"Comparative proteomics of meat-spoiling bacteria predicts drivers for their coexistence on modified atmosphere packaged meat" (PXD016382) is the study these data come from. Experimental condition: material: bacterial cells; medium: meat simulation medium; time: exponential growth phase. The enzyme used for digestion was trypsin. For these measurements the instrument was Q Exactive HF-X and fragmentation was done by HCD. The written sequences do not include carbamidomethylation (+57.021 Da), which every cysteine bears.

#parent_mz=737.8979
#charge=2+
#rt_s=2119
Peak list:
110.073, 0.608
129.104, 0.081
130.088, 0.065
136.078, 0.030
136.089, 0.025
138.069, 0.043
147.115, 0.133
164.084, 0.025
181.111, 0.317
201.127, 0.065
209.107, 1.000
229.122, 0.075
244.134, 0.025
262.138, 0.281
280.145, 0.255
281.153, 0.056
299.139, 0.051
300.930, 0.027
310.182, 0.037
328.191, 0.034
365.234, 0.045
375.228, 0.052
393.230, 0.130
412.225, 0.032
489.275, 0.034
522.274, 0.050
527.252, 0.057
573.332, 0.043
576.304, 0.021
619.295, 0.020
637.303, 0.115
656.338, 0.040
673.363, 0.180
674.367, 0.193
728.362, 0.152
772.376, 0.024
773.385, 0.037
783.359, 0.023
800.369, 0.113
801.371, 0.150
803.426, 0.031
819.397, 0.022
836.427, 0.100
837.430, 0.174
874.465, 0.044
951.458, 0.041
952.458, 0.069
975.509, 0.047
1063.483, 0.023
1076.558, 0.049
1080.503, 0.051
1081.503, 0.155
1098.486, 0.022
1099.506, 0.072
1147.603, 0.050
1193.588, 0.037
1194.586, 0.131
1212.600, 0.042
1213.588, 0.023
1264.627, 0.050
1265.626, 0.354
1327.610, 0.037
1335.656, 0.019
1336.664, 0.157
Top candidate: EVVATTAETPVTEK [0.99]
Molecular formula: C63H107N15O25
Calculated mass: 1473.7563 Da
Mass error: +16.9 ppm
Backbone bonds with an ion: 8 of 13
Taxon: Brochothrix thermosphacta
Residues whose order the peaks leave open: E1-V2, E8-T9, P10-E13
Explained peaks:
| m/z | ion |
|---|---|
| 129.104 | y1-H2O |
| 130.088 | y1-NH3 |
| 147.115 | y1 |
| 201.127 | a2 |
| 229.122 | b2 |
| 310.182 | b3-H2O |
| 328.191 | b3 |
| 573.332 | y5 |
| 803.426 | y7 |
| 874.465 | y8 |
| 975.509 | y9 |
| 1076.558 | y10 |
| 1147.603 | y11 |